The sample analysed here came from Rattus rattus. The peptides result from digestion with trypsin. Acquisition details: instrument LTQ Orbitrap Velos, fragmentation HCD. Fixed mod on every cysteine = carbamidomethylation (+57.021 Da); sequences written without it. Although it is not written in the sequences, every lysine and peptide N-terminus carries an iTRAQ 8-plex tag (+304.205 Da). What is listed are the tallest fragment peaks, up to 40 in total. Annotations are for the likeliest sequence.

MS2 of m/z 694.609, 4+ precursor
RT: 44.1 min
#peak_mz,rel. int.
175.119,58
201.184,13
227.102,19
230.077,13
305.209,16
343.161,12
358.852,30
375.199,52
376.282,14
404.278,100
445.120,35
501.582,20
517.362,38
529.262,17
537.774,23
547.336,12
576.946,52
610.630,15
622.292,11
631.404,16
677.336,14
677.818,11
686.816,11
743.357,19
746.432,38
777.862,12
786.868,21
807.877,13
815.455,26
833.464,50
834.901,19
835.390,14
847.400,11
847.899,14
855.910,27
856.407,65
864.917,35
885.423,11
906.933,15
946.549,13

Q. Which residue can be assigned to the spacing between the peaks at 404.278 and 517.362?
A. Subtraction gives 113.084, which matches the residue mass of leucine or isoleucine (L/I) (113.084).

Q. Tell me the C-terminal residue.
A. Arginine (R).

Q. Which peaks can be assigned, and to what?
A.
175.119,y1 +R
375.199,y3 +AE
537.774,y10++
358.852,y10+++
501.582,y14+++
864.917,y16++ +PE
576.946,y16+++
610.630,y17+++ +T
677.336,y19+++ +SL
404.278,b1 +V
517.362,b2 +L
631.404,b3 +N
746.432,b4 +D
833.464,b5 +S
946.549,b6 +L
529.262,y10-NH3++
622.292,y12-NH3++
686.816,y13-NH3++
743.357,y14-NH3++
807.877,y15-NH3++
855.910,y16-H2O++
856.407,y16-NH3++
906.933,y17-NH3++
815.455,b5-H2O
376.282,a1
227.102,int. PE
230.077,int. ND
343.161,int. LND
305.209,cleaved tag

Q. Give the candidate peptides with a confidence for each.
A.
1. VLNDSLTPEIEADRSGGRADAER | 0.99

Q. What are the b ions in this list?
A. b1, b2, b3, b4, b5 and b6.

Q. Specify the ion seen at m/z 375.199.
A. The peak at m/z 375.199 belongs to y3, i.e. the last 3 residues (AER), charge 1+.

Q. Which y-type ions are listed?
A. y1, y3, y10, y14, y16, y17 and y19.